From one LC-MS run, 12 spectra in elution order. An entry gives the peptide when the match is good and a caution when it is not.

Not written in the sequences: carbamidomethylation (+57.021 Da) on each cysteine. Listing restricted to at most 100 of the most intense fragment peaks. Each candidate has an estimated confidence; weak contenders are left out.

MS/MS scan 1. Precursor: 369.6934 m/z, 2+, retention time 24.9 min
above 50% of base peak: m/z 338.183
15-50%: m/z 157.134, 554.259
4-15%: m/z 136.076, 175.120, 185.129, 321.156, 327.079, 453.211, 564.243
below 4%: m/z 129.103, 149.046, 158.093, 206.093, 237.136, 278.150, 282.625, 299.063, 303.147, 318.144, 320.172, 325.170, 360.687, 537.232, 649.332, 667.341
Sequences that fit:
1. ALTDYR (confident, 99%)
Taxon: Homo sapiens
Peak identities:
y2 338.18
a2 157.13
y4 554.26
y1 175.12
b2 185.13
y2-NH3 321.16
y3 453.21
Imm-Y 136.08
y5-H2O 649.33
y1-NH3 158.09
y5-H2O++ 325.17
y5 667.34
y4-NH3 537.23
y2-H2O 320.17
parent-H2O++ 360.69

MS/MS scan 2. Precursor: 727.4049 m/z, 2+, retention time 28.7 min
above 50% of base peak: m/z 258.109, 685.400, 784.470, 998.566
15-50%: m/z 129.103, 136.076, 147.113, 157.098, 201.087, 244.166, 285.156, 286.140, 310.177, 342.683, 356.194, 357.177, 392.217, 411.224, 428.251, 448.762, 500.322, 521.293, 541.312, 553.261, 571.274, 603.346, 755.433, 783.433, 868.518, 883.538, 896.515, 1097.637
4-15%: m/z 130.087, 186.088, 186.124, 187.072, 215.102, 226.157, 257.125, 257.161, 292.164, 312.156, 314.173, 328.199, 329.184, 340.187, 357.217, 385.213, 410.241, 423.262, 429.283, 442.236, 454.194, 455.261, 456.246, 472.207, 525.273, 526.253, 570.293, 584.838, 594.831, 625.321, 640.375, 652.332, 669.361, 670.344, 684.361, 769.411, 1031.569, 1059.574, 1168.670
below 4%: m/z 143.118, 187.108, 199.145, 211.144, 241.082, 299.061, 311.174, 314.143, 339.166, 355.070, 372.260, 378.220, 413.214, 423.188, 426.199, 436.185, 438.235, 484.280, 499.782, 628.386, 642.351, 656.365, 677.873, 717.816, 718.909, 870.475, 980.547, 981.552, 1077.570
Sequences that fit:
1. VGQ[+0.9840]AVDVVGQAGKPK (confident, 99%)
Taxon: Homo sapiens
Peak identities:
y10 998.57
y7 685.40
y8 784.47
int(GQ[+0.9840]A) 258.11
b4 357.18
y2 244.17
a2 129.10
y9 883.54
b3 286.14
y11 1097.64
int(Q[+0.9840]A) 201.09
y1 147.11
b6 571.27
b2 157.10
y5 500.32
a5 428.25
int(VGQ) 285.16
int(VGQA) 356.19
b6-H2O 553.26
y2-H2O 226.16
int(GQA) 257.13
b7 670.34
int(GQ[+0.9840]) 187.07
int(AGK) 257.16
a4 329.18
y12 1168.67
y4 429.28
y1-NH3 130.09
int(VDV) 314.17
b7-H2O 652.33
int(GK) 186.12
b5 456.25
int(VD) 215.10
y12++ 584.84
y14-NH3++ 669.36
int(GQ) 186.09
b8 769.41
y6 628.39
int(VV) 199.15
a7 642.35
y3 372.26
y14++ 677.87
int(VD-CO) 187.11
b4-H2O 339.17
b5-H2O 438.24
y10++ 499.78
y10-H2O 980.55

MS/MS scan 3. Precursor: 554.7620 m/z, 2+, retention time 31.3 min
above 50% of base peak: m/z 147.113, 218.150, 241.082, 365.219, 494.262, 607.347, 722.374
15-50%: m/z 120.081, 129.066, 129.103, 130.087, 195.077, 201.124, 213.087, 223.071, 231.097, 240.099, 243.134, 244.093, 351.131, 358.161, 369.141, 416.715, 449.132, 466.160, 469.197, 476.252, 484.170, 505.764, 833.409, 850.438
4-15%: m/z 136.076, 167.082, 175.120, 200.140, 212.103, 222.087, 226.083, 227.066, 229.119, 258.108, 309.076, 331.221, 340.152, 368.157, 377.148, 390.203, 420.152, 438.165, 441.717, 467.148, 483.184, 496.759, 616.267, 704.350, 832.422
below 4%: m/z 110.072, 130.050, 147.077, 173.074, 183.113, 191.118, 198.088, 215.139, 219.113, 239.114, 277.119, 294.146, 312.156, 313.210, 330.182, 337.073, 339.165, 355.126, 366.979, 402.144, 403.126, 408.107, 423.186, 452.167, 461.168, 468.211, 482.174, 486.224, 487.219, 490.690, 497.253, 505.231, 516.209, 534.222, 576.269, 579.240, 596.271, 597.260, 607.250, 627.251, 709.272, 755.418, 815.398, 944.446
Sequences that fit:
1. EQQDLEFAK isolated at M+1 (leaning, 80%)
2. EQ[+0.9840]QDLEFAK (doubtful, 10%)
Taxon: Homo sapiens
Peak identities for the first candidate:
y3 365.22
y6 722.37
y4 494.26
y2 218.15
b2-NH3 241.08
y5 607.35
y1 147.11
y1-H2O 129.10
y7-NH3 833.41
b2-H2O 240.10
b4-NH3 484.17
y4-H2O 476.25
y1-NH3 130.09
b3-NH3 369.14
y7-H2O++ 416.72
int(QD) 244.09
y7 850.44
int(DLE) 358.16
y2-NH3 201.12
Imm-F 120.08
int(LE) 243.13
b4-H2O 483.18
int(DLE-H2O) 340.15
int(DL) 229.12
y2-H2O 200.14
b2 258.11
y7-H2O 832.42
int(LEF) 390.20
b3-H2O 368.16
int(EF) 277.12
int(DLEF) 505.23
int(FA-CO) 191.12
int(QDLE) 486.22
int(FA) 219.11
int(LE-CO) 215.14
b5-H2O 596.27

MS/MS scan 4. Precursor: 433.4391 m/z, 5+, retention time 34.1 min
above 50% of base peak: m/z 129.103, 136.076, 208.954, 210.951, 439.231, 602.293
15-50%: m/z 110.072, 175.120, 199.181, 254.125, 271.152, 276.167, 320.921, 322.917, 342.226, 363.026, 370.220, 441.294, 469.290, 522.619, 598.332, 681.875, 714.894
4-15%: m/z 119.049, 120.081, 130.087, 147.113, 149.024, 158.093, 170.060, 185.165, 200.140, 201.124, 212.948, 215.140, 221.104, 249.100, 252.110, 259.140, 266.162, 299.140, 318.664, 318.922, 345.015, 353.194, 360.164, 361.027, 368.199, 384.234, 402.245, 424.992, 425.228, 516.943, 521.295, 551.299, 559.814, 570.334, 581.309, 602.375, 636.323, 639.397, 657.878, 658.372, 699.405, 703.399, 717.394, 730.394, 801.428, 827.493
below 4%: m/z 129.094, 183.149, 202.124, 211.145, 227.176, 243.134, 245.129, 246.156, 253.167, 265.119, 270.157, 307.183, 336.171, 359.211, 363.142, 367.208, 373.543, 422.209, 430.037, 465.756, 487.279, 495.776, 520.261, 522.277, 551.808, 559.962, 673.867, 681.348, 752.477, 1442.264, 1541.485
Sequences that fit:
1. NRVVEHNIRIMAKYYTR (confident, 99%)
Taxon: Homo sapiens
Peak identities:
y3 439.23
Imm-Y 136.08
y4 602.29
Imm-H 110.07
b3 370.22
b2 271.15
y2 276.17
b5 598.33
y1 175.12
b4 469.29
y11++ 714.89
y12+++ 522.62
b2-NH3 254.13
a4 441.29
a3 342.23
b11++ 681.88
int(AK) 200.14
b12++ 717.39
a5 570.33
y1-NH3 158.09
y2-NH3 259.14
b3-NH3 353.19
b9++ 559.81
int(HN) 252.11
y5 730.39
b5-NH3 581.31
y6 801.43
int(NIR) 384.23
y10++ 657.88
b9-NH3++ 551.30
b13+++ 521.30
b6++ 368.20
parent-NH3^5 430.04
b9+++ 373.54
int(YT) 265.12
y3-NH3 422.21

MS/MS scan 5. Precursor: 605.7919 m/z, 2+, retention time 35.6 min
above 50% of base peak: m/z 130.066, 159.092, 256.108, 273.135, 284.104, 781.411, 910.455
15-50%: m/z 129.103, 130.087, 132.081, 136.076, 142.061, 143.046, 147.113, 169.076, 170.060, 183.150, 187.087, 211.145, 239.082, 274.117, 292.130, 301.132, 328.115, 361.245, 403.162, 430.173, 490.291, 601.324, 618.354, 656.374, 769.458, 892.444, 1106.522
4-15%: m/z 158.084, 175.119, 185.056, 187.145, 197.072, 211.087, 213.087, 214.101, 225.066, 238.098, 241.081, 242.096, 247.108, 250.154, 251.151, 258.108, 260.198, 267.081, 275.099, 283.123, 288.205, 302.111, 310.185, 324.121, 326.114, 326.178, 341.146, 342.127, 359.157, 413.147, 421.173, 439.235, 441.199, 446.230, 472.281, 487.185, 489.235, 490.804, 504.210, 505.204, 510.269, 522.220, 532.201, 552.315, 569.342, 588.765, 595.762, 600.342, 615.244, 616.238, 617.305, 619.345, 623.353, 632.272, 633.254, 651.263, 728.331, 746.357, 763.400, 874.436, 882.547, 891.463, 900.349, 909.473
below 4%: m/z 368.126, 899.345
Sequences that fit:
1. N[+0.9840]WQYQETIK (tentative, 60%)
2. NWQ[+0.9840]YQETIK (tentative, 40%)
Taxon: Homo sapiens
Peak identities for the first candidate:
y6 781.41
b2-H2O 284.10
Imm-W 159.09
a2 274.12
y7-NH3 892.44
y4 490.29
y3 361.25
y1 147.11
int(YQE-H2O) 403.16
y1-NH3 130.09
y1-H2O 129.10
y5-NH3 601.32
Imm-Y 136.08
b3 430.17
b2 302.11
y2 260.20
y7 909.47
int(QET-H2O) 341.15
y4-H2O 472.28
y5-H2O 600.34
int(YQE) 421.17
int(YQET) 522.22
y7-H2O++ 446.23
int(QET) 359.16
y7-H2O 891.46
y6-H2O 763.40
b3-NH3 413.15

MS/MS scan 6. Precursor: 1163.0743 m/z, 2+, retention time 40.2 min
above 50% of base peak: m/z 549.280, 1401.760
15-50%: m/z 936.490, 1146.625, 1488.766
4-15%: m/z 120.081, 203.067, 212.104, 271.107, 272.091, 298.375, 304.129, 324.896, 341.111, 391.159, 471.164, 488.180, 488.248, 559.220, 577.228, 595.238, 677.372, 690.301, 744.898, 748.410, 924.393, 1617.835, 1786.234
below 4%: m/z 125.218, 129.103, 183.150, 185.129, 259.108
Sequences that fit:
1. DSSSFALESPSAPISTAKPNYR (fairly confident, 90%)
Taxon: Homo sapiens
Peak identities:
y4 549.28
y13 1401.76
y10 1146.63
y14 1488.77
y8 936.49
y15 1617.84
y5 677.37
Imm-F 120.08
b6-H2O 577.23
y6 748.41
b7-H2O 690.30
y14++ 744.90
b6 595.24
b9 924.39
int(PN) 212.10
b2 203.07
b3-H2O 272.09
int(AL) 185.13

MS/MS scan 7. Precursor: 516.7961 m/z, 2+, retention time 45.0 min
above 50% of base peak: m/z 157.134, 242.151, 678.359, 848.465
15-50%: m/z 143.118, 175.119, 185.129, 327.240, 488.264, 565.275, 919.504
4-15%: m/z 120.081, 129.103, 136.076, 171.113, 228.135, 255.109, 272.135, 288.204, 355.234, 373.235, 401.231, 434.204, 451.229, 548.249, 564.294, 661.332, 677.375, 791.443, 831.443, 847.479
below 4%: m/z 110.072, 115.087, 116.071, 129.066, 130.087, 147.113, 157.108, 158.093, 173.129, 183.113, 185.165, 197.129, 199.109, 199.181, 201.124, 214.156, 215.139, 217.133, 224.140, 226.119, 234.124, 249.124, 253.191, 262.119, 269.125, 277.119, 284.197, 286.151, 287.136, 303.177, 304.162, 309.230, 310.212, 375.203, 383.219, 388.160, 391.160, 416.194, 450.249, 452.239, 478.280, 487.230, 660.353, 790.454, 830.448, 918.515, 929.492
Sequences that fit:
1. LAGIINFQ[+0.9840]R (confident, 98%)
Taxon: Homo sapiens
Peak identities:
y5 678.36
y7 848.47
b3 242.15
a2 157.13
b2 185.13
y4 565.28
y8 919.50
y1 175.12
int(GI-CO) 143.12
a4 327.24
y6 791.44
y4-NH3 548.25
Imm-F 120.08
y3 451.23
b4 355.23
y3-NH3 434.20
int(IN) 228.14
y5-NH3 661.33
int(GI) 171.11
y7-NH3 831.44
y1-NH3 158.09
a3 214.16
int(NF-CO) 234.12
int(GII) 284.20
y2 304.16
b3-H2O 224.14
int(AG) 129.07
int(FQ[+0.9840]-CO) 249.12
int(NFQ[+0.9840]) 391.16
int(NF) 262.12
y1-H2O 157.11
y2-NH3 287.14
y2-H2O 286.15
int(INF) 375.20
int(FQ[+0.9840]) 277.12

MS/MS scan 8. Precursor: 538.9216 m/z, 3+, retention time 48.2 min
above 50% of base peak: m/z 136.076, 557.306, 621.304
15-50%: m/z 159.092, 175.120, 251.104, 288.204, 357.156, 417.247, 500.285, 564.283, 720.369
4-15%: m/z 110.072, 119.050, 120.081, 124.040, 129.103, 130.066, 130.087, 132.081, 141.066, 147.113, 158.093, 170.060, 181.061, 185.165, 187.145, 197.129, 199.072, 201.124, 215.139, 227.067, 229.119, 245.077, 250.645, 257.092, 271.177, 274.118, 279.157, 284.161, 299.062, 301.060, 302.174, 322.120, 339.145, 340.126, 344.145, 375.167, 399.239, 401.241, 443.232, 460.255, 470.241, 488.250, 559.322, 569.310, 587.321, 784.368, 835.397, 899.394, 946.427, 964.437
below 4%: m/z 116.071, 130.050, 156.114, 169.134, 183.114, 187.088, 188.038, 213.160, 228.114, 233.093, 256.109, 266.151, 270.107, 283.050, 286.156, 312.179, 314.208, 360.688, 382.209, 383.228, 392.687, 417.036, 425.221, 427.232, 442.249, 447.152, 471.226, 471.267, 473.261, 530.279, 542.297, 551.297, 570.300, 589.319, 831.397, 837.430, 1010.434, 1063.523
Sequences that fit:
1. WSTLVEDYGM[+15.9949]ELR (confident, 99%)
Taxon: Homo sapiens
Peak identities:
Imm-Y 136.08
y5-CH4SO 557.31
y5 621.30
y2 288.20
y1 175.12
b3-H2O 357.16
y3 417.25
Imm-W 159.09
y6-CH4SO 720.37
y4-CH4SO 500.29
y4 564.28
int(STL-H2O) 284.16
y6 784.37
int(ED-H2O) 227.07
y7-CH4SO 835.40
b4-H2O 470.24
int(TL) 215.14
int(TL-CO) 187.15
y3-H2O 399.24
b5 587.32
int(VE-CO) 201.12
y7 899.39
int(TL-H2O) 197.13
y1-NH3 158.09
b4 488.25
int(LV-CO) 185.17
a5 559.32
b3 375.17
int(VE) 229.12
int(STLV) 401.24
int(ED) 245.08
int(VED) 344.15
y2-NH3 271.18
b2 274.12
a4 460.26
int(STL) 302.17
y8-CH4SO 964.44
b5-H2O 569.31
int(LV) 213.16
y6++ 392.69
b7 831.40
b2-H2O 256.11
y8-H2O 1010.43
y6-CH4SO++ 360.69
int(TLV) 314.21

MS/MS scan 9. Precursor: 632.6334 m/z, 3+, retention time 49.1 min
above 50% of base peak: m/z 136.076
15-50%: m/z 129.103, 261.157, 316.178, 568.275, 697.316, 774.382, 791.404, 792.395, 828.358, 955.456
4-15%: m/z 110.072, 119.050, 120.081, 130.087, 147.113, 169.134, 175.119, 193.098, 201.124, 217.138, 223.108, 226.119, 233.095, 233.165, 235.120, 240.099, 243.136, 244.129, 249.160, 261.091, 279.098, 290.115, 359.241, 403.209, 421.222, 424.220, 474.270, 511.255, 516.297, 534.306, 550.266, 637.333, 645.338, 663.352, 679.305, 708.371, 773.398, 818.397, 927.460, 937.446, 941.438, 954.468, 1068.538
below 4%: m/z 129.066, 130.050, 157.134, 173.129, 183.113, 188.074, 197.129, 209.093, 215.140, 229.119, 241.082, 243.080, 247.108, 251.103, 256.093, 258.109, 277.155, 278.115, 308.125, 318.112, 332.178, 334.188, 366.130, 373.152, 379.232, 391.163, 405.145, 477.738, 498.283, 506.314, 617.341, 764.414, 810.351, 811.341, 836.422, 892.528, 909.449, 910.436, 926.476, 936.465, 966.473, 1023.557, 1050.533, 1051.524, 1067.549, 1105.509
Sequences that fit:
1. HPVSLEQ[+0.9840]YLMEGSYNK (fairly confident, 95%)
Taxon: Homo sapiens
Peak identities:
Imm-Y 136.08
b7 792.40
y7 828.36
y5 568.28
y6 697.32
b8 955.46
y1-H2O 129.10
y2 261.16
b7-H2O 774.38
b3-H2O 316.18
b6 663.35
y6-H2O 679.31
b2 235.12
b5 534.31
int(PV-CO) 169.13
y2-NH3 244.13
y8 941.44
int(ME) 261.09
b9 1068.54
b8-H2O 937.45
b6-H2O 645.34
y1 147.11
y4 511.26
b5-H2O 516.30
y3 424.22
int(ME-CO) 233.10
y1-NH3 130.09
int(GSY-H2O) 290.12
Imm-H 110.07
int(SL) 201.12
int(SY-CO) 223.11
y5-H2O 550.27
a8 927.46
b4 421.22
int(LE) 243.14
int(YL-CO) 249.16
b4-H2O 403.21
int(SY) 251.10
int(YN) 278.12
b3 334.19
b9-H2O 1050.53
int(SL-H2O) 183.11
y7-H2O 810.35
int(PV) 197.13
int(YL) 277.16
int(MEGS) 405.15
y7-NH3 811.34
int(LE-CO) 215.14
b6++ 332.18
int(GSY) 308.13
a5 506.31
int(MEG) 318.11
b9-NH3 1051.52
int(ME-H2O) 243.08
int(SL-CO) 173.13

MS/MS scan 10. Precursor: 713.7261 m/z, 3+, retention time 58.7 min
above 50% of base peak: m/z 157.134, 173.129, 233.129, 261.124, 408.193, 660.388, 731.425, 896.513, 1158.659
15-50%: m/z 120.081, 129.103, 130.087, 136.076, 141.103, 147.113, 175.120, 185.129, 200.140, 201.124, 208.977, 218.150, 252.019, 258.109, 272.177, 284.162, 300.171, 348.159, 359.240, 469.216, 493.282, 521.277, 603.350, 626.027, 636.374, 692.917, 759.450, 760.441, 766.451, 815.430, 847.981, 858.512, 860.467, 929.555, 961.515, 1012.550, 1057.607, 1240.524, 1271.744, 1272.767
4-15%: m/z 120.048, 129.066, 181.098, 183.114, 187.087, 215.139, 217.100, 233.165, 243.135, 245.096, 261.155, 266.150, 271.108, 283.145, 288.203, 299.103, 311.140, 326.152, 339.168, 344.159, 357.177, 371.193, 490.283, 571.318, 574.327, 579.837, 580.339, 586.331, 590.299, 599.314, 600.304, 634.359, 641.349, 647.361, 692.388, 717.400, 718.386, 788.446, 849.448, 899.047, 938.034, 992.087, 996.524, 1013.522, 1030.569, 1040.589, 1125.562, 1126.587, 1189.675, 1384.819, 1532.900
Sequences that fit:
1. SLM[+15.9949]PYFLLTQAVRTGNLAK (confident, 99%)
Taxon: Homo sapiens
Peak identities:
y16++ 896.51
a2 173.13
int(PYF) 408.19
y11 1158.66
int(PYFL) 521.28
b2 201.12
y1-H2O 129.10
y9 929.56
y14++ 766.45
Imm-F 120.08
y13++ 692.92
y12 1271.74
y10 1057.61
b3-CH4SO 284.16
y1 147.11
y7 759.45
y6 603.35
y8 858.51
b17++ 961.52
Imm-Y 136.08
y12++ 636.37
y1-NH3 130.09
b3 348.16
y15++ 847.98
y2 218.15
y2-H2O 200.14
y5-NH3++ 243.14
y13 1384.82
int(PYFLL) 634.36
y11++ isotope 580.34
y11++ 579.84
b2-H2O 183.11
y11-NH3++ 571.32
y10-NH3 1040.59
y6-NH3 586.33

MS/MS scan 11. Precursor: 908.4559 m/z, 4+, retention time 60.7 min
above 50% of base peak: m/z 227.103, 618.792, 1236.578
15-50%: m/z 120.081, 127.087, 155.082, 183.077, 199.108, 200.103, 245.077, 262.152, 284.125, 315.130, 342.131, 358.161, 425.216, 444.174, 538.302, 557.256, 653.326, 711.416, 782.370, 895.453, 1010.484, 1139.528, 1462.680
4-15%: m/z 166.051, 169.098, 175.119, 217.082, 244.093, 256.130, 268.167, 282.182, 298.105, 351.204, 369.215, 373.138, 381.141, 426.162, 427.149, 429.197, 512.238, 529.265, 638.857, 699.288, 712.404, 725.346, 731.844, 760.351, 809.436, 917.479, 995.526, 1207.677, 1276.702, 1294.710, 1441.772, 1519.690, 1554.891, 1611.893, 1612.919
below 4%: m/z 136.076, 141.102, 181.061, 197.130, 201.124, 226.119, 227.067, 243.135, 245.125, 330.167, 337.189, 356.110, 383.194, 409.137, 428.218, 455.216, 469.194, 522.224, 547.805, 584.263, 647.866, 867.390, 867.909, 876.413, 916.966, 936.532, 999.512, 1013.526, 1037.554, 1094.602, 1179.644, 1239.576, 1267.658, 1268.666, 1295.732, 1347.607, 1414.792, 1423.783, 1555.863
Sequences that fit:
1. AQDEIPALSVSRPQTGLSFLGPEPEDLEDLYSR isolated at M+1 (fairly confident, 90%)
Taxon: Homo sapiens
Peak identities:
y10 1236.58
y10++ 618.79
int(PE) 227.10
y4 538.30
y8 1010.48
y6 782.37
y5 653.33
int(PE-CO) 199.11
y7 895.45
int(PED) 342.13
int(DEI) 358.16
int(DE) 245.08
y3 425.22
y2 262.15
b4 444.17
int(GP) 155.08
int(GPE) 284.13
Imm-F 120.08
b2 200.10
b3 315.13
b5 557.26
y9 1139.53
y12 1462.68
int(GP-CO) 127.09
b2-NH3 183.08
y12++ 731.84
int(PA) 169.10
a5 529.27
y13 1519.69
b3-NH3 298.11
y1 175.12
y13++ 760.35
int(PEDLED) 699.29
int(IPA) 282.18
int(QDE) 373.14
int(LGP) 268.17
b4-NH3 427.15
b4-H2O 426.16
int(QD) 244.09
b7 725.35
int(DE-CO) 217.08
int(PALS) 369.22
b18-NH3++ 917.48
int(DE-H2O) 227.07
int(PA-CO) 141.10
int(PQ) 226.12
b12 isotope 1268.67
y11-H2O 1347.61
int(EI) 243.14
b12 1267.66
int(DEIP) 455.22
y2-NH3 245.13
b18-H2O++ 916.97
b19++ 999.51
Imm-Y 136.08
int(LS) 201.12

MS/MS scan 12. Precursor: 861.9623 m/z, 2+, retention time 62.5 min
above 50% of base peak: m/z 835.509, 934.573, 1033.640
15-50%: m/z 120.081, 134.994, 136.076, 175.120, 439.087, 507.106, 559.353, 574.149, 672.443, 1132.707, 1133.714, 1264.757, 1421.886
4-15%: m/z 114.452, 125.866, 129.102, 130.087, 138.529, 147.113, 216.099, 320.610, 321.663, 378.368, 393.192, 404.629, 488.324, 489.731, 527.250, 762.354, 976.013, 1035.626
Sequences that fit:
1. TNDQ[+0.9840]MVVVYLASLIR (leaning, 80%)
2. TNDQMVVVYLASLIR isolated at M+1 (doubtful, 15%)
Taxon: Homo sapiens
Peak identities for the first candidate:
y9 1033.64
y8 934.57
y7 835.51
y10 isotope 1133.71
y10 1132.71
y1 175.12
y5 559.35
y6 672.44
Imm-Y 136.08
b2 216.10
y4 488.32

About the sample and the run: The biological material was derived from Homo sapiens. The protease used was trypsin. Method used for fragmentation: HCD.